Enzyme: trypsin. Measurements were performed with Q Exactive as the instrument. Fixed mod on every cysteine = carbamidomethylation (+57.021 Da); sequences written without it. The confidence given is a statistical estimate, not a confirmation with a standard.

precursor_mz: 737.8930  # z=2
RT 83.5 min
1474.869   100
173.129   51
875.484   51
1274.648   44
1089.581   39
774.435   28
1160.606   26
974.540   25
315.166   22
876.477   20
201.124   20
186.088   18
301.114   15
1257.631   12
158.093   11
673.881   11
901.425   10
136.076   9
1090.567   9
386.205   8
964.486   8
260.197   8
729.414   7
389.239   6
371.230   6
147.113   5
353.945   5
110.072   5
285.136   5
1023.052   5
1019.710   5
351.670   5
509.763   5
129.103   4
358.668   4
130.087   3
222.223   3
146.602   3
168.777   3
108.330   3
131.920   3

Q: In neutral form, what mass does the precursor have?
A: 1473.771 Da, the result of (m/z minus 1.00728) times 2.

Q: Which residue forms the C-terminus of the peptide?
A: Lysine, written K.

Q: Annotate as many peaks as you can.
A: 129.103 = y1-H2O | 130.087 = y1-NH3 | 147.113 = y1 | 158.093 = internal NA-CO | 173.129 = a2 | 186.088 = internal NA | 201.124 = b2 | 260.197 = y2 | 301.114 = internal NAD | 315.166 = b3 | 371.230 = y3-H2O | 386.205 = b4 | 389.239 = y3 | 774.435 = y7 | 875.484 = y8 | 1089.581 = y10 | 1160.606 = y11 | 1257.631 = y12-NH3 | 1274.648 = y12

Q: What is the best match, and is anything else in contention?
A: SINADVTNSAIELK
Match confidence: almost certain, 99%

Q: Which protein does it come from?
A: Probable endoribonuclease YicC (yicC, Q7CPH3, Salmonella typhimurium), residues 260 to 273; the same sequence is also encoded elsewhere (other genes: 13).

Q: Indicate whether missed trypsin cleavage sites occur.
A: Missed cleavages: none.